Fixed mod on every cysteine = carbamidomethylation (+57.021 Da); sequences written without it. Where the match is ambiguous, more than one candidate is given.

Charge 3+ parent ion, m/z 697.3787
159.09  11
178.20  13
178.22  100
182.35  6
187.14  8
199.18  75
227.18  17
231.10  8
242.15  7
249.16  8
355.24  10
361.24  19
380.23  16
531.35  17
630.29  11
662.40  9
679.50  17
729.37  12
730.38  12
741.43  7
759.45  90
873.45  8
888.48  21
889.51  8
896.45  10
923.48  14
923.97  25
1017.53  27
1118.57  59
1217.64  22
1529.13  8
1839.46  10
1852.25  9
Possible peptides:
- LIQFEK(gg)VTEEPMGITLK (99%)
PTMs: a diglycine remnant of ubiquitin on K6 | Precursor mass error: +0.6 ppm | Cleavages seen: 11 of 16 | Taxon: Homo sapiens | Neutral mass: 2089.114 Da | Stretches of unproven order: F4-E5, G13-I14, T15-K17
Explained peaks:
| m/z | ion |
|---|---|
| 199.18 | a2 |
| 227.18 | b2 |
| 231.10 | TE internal |
| 242.15 | IQ internal |
| 355.24 | b3 |
| 361.24 | y3 |
| 380.23 | y7++ |
| 531.35 | y5 |
| 662.40 | y6 |
| 730.38 | y12++ |
| 741.43 | y7-H2O |
| 759.45 | y7 |
| 888.48 | y8 |
| 923.48 | y15-H2O++ |
| 923.97 | y15-NH3++ |
| 1017.53 | y9 |
| 1118.57 | y10 |
| 1217.64 | y11 |

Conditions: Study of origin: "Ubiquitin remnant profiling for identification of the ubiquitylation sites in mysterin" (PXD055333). In terms of species, the sample is from Homo sapiens. Conditions of this sample: strain: HEK293T; material: cells; genotype: mysterin RING finger mutant (H4014N) overexpression; extract: K-ε-GG ubiquitin remnant peptide enrichment. The proteins underwent trypsin digestion. Note that the data were acquired on Orbitrap Fusion Lumos with HCD fragmentation.